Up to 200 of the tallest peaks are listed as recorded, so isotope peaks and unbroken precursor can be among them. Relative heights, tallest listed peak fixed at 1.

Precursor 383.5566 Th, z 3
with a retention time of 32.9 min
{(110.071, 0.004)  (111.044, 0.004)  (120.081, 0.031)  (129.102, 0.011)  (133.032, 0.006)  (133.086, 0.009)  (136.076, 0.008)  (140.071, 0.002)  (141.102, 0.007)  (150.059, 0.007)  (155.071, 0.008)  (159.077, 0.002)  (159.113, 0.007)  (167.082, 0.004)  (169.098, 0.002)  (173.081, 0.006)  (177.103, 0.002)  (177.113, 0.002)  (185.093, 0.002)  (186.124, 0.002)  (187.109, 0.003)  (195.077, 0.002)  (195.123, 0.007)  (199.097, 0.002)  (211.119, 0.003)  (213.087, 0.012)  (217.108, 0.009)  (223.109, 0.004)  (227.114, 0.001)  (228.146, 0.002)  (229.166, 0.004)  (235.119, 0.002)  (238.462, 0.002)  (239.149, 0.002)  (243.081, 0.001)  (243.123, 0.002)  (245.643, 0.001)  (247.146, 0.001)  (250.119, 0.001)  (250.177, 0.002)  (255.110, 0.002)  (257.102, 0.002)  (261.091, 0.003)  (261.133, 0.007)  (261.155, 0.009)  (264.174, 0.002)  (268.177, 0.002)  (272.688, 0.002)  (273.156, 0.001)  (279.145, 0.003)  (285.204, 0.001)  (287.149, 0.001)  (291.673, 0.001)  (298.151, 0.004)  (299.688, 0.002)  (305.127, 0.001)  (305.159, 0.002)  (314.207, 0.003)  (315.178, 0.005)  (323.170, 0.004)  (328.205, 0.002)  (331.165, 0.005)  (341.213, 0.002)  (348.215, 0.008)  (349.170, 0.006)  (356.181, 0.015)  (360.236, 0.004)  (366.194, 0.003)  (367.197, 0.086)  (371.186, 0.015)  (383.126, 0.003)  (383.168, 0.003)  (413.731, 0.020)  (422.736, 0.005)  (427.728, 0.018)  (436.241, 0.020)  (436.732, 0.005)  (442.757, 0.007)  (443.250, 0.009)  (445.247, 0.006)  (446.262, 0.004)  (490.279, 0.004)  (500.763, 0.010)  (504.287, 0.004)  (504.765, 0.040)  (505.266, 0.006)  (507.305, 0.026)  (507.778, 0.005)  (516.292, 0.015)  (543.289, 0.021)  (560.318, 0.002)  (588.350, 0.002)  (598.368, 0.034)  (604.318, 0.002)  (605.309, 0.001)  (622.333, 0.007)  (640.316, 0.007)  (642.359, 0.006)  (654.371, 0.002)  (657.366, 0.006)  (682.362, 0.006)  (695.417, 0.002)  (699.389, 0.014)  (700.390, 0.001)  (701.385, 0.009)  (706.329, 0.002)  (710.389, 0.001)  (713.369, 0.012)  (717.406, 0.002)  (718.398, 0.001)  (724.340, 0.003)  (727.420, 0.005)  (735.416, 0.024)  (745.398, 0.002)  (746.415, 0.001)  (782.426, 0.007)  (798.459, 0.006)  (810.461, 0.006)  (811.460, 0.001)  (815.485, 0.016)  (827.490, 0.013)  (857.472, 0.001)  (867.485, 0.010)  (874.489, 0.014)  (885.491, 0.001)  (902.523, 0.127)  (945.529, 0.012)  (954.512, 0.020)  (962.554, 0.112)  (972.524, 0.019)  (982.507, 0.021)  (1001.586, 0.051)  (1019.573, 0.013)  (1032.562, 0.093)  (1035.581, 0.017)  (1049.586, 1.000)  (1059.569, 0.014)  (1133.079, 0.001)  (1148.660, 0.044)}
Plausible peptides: {"VSARIDRKGF": "90%"}
PTMs: none
Monoisotopic mass: 1147.6462 Da
Precursor error: +1.5 ppm
Bond coverage: 8 of 9
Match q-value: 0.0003
Organism: Homo sapiens
Precursor neutral mass: 1147.648 Da
Matched peaks:
m/z 1049.586: y9
m/z 962.554: y8
m/z 1032.562: y9-NH3
m/z 1148.660: p
m/z 120.081: immonium F
m/z 507.305: y4
m/z 735.416: y6
m/z 516.292: y9-H2O 2+
m/z 874.489: y7-NH3
m/z 945.529: y8-NH3
m/z 622.333: y5
m/z 159.113: a2
m/z 642.359: b6
m/z 798.459: b7
m/z 315.178: internal SAR
m/z 490.279: y4-NH3
m/z 223.109: y2
m/z 446.262: y7 2+
m/z 187.109: b2
m/z 159.077: internal SA
m/z 717.406: y6-H2O
m/z 169.098: b2-H2O
m/z 228.146: internal AR
m/z 186.124: internal KG
m/z 604.318: y5-H2O
m/z 718.398: y6-NH3
m/z 605.309: y5-NH3
m/z 285.204: internal RK
m/z 245.643: y4-NH3 2+

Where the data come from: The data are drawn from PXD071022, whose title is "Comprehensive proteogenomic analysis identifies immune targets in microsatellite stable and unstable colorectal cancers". Sample source (organism): Homo sapiens. The sample: material: primary tumor tissue (colon); clinical group: colorectal adenocarcinoma; extract: HLA class I peptides (W6/32 immunoprecipitation). Proteolytic digestion was not part of the sample preparation. MS instrument: Orbitrap Ascend.